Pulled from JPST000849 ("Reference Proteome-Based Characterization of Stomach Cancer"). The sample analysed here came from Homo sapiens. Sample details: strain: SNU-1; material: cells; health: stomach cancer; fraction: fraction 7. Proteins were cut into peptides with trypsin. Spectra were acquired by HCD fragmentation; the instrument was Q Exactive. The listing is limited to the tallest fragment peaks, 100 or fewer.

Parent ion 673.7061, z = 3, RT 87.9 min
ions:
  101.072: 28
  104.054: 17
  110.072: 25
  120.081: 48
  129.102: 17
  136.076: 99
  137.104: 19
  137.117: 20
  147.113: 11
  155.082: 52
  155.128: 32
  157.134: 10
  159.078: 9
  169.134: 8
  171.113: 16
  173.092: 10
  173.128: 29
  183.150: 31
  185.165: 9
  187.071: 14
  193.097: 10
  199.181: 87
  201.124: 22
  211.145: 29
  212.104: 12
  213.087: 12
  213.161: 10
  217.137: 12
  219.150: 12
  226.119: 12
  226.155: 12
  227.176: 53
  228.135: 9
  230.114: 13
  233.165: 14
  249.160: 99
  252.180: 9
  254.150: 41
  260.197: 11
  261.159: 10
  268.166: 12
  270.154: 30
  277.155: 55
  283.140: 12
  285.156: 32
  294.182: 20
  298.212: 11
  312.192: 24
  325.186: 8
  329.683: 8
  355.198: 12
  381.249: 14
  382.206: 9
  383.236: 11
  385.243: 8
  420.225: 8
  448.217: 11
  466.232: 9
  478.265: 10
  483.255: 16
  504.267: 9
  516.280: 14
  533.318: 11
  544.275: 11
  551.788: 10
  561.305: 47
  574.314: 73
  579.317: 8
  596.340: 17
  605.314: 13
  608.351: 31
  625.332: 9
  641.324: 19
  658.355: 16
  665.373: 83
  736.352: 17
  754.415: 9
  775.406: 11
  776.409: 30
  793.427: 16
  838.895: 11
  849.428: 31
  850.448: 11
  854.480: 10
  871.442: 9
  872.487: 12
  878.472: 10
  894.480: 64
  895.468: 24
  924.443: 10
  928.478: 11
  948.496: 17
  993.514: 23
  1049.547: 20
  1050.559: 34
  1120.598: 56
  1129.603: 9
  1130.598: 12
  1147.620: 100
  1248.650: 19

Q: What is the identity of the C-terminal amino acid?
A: K = lysine.

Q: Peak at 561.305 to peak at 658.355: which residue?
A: Observed difference: 97.050. Matching residue: proline (P). Residue mass: 97.053.

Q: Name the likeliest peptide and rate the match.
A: YILGNPLTPGVTQGPQIDK[+8.0142] (99%)

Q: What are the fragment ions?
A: y1 155.128; y2 270.154; y3 383.236; y5 608.351; y6 665.373; y7 793.427; y8 894.480; y10 1050.559; y11 1147.620; y11 2+ 574.314; y12 1248.650; b2 277.155; b5 561.305; b6 658.355; b8 872.487; y1-H2O 137.117; y7-NH3 776.409; y11-H2O 1129.603; y11-NH3 1130.598; b5-NH3 544.275; b6-NH3 641.324; b7-NH3 754.415; b8-H2O 854.480; a2 249.160; PG internal 155.082; LG internal 171.113; VT-CO internal 173.128; PL-CO internal 183.150; IL-CO internal 199.181; VT internal 201.124; PL internal 211.145; NP internal 212.104; PQ internal 226.119; IL internal 227.176; TQ internal 230.114; PGV internal 254.150; QGP internal 283.140; LGN internal 285.156; PLT-H2O internal 294.182; PLT internal 312.192; NPL internal 325.186; TPGV internal 355.198; LGNP internal 382.206; PGVTQ internal 483.255; immonium Q 101.072; immonium Y 136.076

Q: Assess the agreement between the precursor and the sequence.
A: theoretical_mz=673.7049; error=+1.8 ppm.

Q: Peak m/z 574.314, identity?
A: The ion y11 2+ gives the peak at m/z 574.314; it corresponds to the last 11 residues (PGVTQGPQIDK), charge 2+.

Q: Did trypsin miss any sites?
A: It has none.